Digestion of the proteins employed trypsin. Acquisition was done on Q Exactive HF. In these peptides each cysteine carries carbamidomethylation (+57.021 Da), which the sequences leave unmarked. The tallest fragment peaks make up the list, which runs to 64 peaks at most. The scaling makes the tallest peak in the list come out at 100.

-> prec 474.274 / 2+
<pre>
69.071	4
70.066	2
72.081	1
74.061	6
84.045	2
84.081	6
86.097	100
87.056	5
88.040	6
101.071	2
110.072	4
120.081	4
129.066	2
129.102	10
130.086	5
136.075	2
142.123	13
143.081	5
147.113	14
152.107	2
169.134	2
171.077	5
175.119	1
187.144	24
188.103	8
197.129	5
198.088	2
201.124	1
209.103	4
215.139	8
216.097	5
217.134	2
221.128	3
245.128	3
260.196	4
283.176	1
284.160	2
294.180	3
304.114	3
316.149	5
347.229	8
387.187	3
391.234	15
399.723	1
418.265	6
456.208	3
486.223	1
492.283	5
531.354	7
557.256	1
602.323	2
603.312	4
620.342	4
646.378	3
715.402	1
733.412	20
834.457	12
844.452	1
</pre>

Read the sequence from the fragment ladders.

The precursor's neutral mass is 946.533 Da, given m/z 474.274 and charge 2+.

Reading from the C-terminal end, the y series starts at water plus a proton (19.018):
y1 147.113: +128.095 = K
y2 260.196: +113.083 = L/I
y3 347.229: +87.033 = S
y4 418.265: +71.036 = A
y5 531.354: +113.089 = L/I
y6 646.378: +115.024 = D
y7 733.412: +87.034 = S
y8 834.457: +101.045 = T
How far from the last y ion to MH+? 113.08 = L/I

ITSDIASLK, calculated mass 946.534 Da, is the peptide that was matched. These steps cannot tell L from I.

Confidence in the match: 99%
Peak identities: 74.061 is immonium T, 84.081 is immonium K-NH3, 86.097 is immonium L/I, 88.040 is immonium D, 129.102 is y1-H2O, 130.086 is y1-NH3, 147.113 is y1, 187.144 is a2, 197.129 is b2-H2O, 201.124 is y4-NH3++, 215.139 is b2, 260.196 is y2, 284.160 is b3-H2O, 304.114 is int. TSD, 316.149 is int. SDI, 347.229 is y3, 387.187 is int. SDIA, 418.265 is y4, 531.354 is y5, 646.378 is y6, 715.402 is y7-H2O, 733.412 is y7, 834.457 is y8